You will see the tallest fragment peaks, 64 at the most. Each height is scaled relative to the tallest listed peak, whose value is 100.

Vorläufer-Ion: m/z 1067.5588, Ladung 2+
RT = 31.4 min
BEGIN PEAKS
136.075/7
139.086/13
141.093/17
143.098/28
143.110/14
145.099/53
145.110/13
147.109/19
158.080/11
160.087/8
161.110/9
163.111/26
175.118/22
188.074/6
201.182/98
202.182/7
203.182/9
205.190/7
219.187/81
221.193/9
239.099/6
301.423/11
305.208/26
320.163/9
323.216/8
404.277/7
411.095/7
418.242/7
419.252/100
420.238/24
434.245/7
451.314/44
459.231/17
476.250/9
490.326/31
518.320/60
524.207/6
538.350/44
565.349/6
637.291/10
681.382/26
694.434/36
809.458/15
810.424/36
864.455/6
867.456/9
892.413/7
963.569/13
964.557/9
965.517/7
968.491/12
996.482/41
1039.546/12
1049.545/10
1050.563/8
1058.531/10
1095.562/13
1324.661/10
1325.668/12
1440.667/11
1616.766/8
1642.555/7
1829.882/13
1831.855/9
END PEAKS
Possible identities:
* (itraq8)-NVYEGEVTEDGVSK(itraq8) (0.99)
Mods: an iTRAQ 8-plex tag on the N-terminus and an iTRAQ 8-plex tag on K14
Chemical formula: C78[13C]14H148N22[15N]2O33
Monoisotopic mass: 2133.1051 Da
Explained intensity: 44%
Bonds covered: 10 of 13
Observed mass: 2133.103 Da
Stretches of unproven order: G5-E6, T8-E9, G11-V12
Fragment matches:
136.08  imm(Y)
305.21  tag ion
419.25  b1
451.31  y1
490.33  a2
518.32  b2
538.35  y2
681.38  b3
694.43  y4
809.46  y5
810.42  b4
968.49  a6
996.48  b6
1039.55  y7
1095.56  b7
1324.66  y10
1325.67  y10+i
1440.67  b10
1616.77  y12

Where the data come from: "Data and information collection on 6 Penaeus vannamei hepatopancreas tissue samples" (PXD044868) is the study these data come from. The sample is from Penaeus vannamei. Experimental condition: material: hepatopancreas; treatment: white spot syndrome virus infection; time: 12 h post infection. Enzyme used for proteolysis: trypsin. Acquisition was done on Q Exactive HF.